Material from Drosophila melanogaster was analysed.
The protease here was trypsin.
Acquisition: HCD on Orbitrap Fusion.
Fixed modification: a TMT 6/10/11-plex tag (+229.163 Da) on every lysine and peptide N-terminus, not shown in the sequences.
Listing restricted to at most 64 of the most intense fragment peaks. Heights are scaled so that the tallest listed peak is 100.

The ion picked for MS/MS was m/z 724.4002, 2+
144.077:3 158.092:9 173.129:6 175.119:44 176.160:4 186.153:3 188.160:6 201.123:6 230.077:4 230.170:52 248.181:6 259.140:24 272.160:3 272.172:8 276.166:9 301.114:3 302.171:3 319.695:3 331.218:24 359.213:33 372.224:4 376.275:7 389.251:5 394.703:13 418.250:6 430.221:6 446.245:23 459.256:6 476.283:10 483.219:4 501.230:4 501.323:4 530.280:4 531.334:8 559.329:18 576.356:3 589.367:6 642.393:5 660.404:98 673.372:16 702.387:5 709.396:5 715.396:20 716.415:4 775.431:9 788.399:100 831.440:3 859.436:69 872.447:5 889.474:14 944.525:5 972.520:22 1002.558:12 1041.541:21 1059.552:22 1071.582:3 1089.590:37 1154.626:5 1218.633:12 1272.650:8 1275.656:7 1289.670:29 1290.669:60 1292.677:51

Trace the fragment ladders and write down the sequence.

Precursor (2+) at m/z 724.4002: neutral mass 1446.786 Da.

y ladder as read from the C-terminus, with water plus a proton (19.018) as the base:
y1 175.119: +156.101 = R
y2 276.166: +101.047 = T
y3 389.251: +113.085 = L/I
y4 476.283: +87.032 = S
y5 589.367: +113.084 = L/I
y6 660.404: +71.037 = A
y7 775.431: +115.027 = D
y8 889.474: +114.043 = N
y9 1002.558: +113.084 = L/I
y10 1089.590: +87.032 = S
Last y -> MH+ (whole peptide): 358.20 = E with the terminal +229.16

Beginning at a proton (1.007), read the b ions from the N-terminus:
b1 359.213: +358.206 = E with the terminal +229.16
b2 446.245: +87.032 = S
b3 559.329: +113.084 = L/I
b4 673.372: +114.043 = N
b5 788.399: +115.027 = D
b6 859.436: +71.037 = A
b7 972.520: +113.084 = L/I
b8 1059.552: +87.032 = S
Subtracting water and the last b ion from MH+: 370.23 = an open gap

The peptide ESLNDAISITR is the match, with a theoretical mass of 1446.788 Da. The steps do not tell L from I, so the letters chosen there are not shown by the ladders.

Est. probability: 0.99
Fragment annotation:
  788.399 b5
  660.404 y6
  859.436 b6
  230.170 intact tag
  175.119 y1
  1089.590 y10
  359.213 b1
  331.218 a1
  259.140 y2-NH3
  446.245 b2
  972.520 b7
  1059.552 b8
  1041.541 b8-H2O
  715.396 prec-H2O++
  559.329 b3
  673.372 b4
  889.474 y8
  1002.558 y9
  476.283 y4
  775.431 y7
  276.166 y2
  158.092 y1-NH3
  531.334 a3
  418.250 a2
  201.123 int. SL
  173.129 int. SL-CO
  459.256 y4-NH3
  589.367 y5
  1154.626 b9-H2O
  944.525 a7
  642.393 y6-H2O
  389.251 y3
  872.447 y8-NH3
  230.077 int. ND
  372.224 y3-NH3
  301.114 int. NDA
  302.171 int. SIT
  1071.582 y10-H2O
  831.440 a6
  272.160 int. AIS